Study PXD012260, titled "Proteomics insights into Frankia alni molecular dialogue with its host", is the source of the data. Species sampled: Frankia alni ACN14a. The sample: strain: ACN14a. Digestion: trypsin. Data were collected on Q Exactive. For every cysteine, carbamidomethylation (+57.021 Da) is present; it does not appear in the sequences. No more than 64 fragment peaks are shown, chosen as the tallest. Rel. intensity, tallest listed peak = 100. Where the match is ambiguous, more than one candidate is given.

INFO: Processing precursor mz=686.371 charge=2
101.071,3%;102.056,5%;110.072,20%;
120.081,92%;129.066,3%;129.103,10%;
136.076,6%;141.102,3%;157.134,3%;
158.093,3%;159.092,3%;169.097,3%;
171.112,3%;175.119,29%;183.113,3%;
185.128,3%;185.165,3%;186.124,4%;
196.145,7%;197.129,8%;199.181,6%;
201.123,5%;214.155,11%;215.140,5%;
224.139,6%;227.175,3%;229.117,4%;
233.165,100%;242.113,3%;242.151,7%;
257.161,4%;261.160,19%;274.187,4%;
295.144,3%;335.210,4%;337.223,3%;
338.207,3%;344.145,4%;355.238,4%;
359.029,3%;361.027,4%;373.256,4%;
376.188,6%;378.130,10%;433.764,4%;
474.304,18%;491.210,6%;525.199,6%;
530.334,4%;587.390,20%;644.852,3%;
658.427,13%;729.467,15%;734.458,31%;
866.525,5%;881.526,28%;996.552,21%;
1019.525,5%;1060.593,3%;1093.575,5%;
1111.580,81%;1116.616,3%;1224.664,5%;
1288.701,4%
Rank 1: FIDDFFITVVR
Assignment confidence: almost certain
Alternative assignments: none
Modifications: none
Formula: C67H98N14O17
Intensity explained: 73%
Backbone bonds with an ion: 10 of 10
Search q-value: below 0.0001
Order not shown by the fragments: none
Peak labels: a2 233.165, imm(F) 120.081, y9 1111.580, y6 734.458, y1 175.119, y7 881.526, y8 996.552, y5 587.390, b2 261.160, y4 474.304, internal DDF 378.130, internal IT-H2O 197.129, b4 491.210, b3 376.188, internal DDFF 525.199, internal TV 201.123, y9-H2O 1093.575, internal IT 215.140, y10 1224.664, y2 274.187, internal IDD 344.145, y3 373.256, y2-NH3 257.161, internal ID 229.117, internal FF 295.144, y1-NH3 158.093, internal TV-H2O 183.113